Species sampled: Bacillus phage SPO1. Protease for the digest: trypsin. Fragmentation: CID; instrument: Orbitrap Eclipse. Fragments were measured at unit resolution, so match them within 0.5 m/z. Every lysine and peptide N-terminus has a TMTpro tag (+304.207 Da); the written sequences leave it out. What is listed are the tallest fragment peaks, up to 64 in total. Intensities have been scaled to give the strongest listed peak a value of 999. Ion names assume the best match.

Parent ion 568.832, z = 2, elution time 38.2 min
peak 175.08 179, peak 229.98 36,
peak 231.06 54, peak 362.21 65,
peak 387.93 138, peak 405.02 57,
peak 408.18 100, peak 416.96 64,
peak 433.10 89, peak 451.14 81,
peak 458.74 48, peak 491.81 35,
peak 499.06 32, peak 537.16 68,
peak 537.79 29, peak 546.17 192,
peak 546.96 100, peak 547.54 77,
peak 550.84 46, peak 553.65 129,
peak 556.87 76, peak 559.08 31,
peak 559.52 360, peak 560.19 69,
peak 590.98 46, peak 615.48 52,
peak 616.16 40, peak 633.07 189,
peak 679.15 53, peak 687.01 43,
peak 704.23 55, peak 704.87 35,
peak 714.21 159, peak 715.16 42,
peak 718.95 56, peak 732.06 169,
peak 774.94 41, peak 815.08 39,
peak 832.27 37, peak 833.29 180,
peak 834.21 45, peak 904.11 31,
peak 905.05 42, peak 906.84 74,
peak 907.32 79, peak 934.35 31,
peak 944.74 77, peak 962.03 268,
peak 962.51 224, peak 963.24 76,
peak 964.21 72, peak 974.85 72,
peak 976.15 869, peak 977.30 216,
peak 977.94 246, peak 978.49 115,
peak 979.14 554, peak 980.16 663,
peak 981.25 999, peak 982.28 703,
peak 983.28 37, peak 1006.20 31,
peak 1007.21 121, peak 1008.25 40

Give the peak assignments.
y1 at 175.08 | b1 at 362.21 | b2 at 433.10 | b3 at 546.17 | b4 at 633.07 | b5 at 732.06 | b6 at 833.29 | b7 at 962.51 | b5-H2O at 714.21 | a7 at 934.35 | y3-NH3 or y7^2+ at 387.93 | precursor-H2O^2+ at 559.52 | b5-H2O isotope at 715.16 | b6 isotope at 834.21

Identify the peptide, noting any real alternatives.
GAISVTER (99%)

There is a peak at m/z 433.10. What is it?
m/z: 433.10 | Ion: b2 | Description: the first 2 residues (GA), charge 1+

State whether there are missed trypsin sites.
None.

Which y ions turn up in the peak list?
y1.

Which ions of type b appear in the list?
b1, b2, b3, b4, b5, b6 and b7.